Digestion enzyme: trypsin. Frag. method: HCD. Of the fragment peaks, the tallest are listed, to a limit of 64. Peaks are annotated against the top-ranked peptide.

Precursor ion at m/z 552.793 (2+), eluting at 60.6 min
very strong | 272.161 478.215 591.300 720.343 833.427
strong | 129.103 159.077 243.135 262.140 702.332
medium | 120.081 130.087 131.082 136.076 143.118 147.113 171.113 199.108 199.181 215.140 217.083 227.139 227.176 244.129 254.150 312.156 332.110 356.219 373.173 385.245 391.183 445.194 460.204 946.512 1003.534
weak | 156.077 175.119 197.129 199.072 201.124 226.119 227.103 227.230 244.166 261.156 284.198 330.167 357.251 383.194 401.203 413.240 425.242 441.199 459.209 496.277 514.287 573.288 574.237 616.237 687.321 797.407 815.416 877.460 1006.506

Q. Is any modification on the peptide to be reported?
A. No modification to report.

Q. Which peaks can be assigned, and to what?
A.
y1+ +K: 147.113
y2+ +D: 262.140
y3+ +E: 391.183
y4+ +S: 478.215
y5+ +I: 591.300
y6+ +E: 720.343
y7+ +L: 833.427
y8+ +L: 946.512
y9+ +G: 1003.534
b2+ +TG: 159.077
b3+ +L: 272.161
b4+ +L: 385.245
b5+ +E: 514.287
y1-H2O+: 129.103
y1-NH3+: 130.087
y2-H2O+: 244.129
y3-H2O+: 373.173
y4-H2O+: 460.204
y5-H2O+: 573.288
y6-H2O+: 702.332
y7-H2O+: 815.416
b3-H2O+: 254.150
b5-H2O+: 496.277
a2+: 131.082
a3+: 244.166
a4+: 357.251
int. GL-CO: 143.118
int. GL: 171.113
int. SE-H2O: 199.072
int. LL-CO: 199.181
int. IS: 201.124
int. LE-CO: 215.140
int. SE: 217.083
int. LL: 227.176
int. LE: 243.135
int. GLL: 284.198
int. EIS-H2O: 312.156
int. EIS: 330.167
int. SED: 332.110
int. LLE: 356.219
int. GLLE: 413.240
int. ISED: 445.194
int. EISE: 459.209

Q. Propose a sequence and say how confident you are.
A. TGLLEISEDK
ID confidence: 99%
Not ruled out: none in contention

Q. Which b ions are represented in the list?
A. b2, b3, b4 and b5.

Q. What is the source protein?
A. Lupus La protein isoform X1 (ssb, A0AC58JQB7), residues 158 to 167.